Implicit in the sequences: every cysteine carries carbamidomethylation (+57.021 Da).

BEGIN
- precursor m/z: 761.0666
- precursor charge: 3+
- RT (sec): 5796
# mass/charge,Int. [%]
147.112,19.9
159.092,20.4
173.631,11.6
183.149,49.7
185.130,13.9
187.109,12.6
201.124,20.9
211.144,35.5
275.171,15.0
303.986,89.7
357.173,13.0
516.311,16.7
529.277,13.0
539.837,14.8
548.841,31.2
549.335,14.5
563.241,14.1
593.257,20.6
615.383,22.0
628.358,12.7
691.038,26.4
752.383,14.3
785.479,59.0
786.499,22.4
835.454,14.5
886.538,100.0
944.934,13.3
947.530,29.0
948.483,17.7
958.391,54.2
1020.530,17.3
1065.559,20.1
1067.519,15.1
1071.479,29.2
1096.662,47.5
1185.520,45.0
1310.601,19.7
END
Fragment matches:
* 147.11 = y1
* 183.15 = int. PL-CO
* 201.12 = y2-NH3
* 211.14 = int. PL
* 275.17 = y3
* 516.31 = y5
* 539.84 = y11-H2O++
* 548.84 = y11++
* 593.26 = b10++
* 615.38 = y6
* 785.48 = y8
* 886.54 = y9
* 958.39 = b8
* 1071.48 = b9
* 1096.66 = y11
* 1185.52 = b10
Top candidate: EEHQTFADINPLTGIVLQGAK
Confidence in the match: 0.90
Mods: none; Elemental formula: C101H161N27O33; Calculated monoisotopic mass: 2280.1750 Da; Explained intensity: 58%; Bonds covered: 9 of 20; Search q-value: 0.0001

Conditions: The origin of the sample is Danio rerio. Recorded for this sample: material: photoreceptor outer segments (retina); genotype: bbs1 knockout; time: adult, 5 months; extract: sucrose gradient enriched outer segments. The proteins underwent trypsin digestion. Fragmentation: HCD; instrument: Q Exactive HF.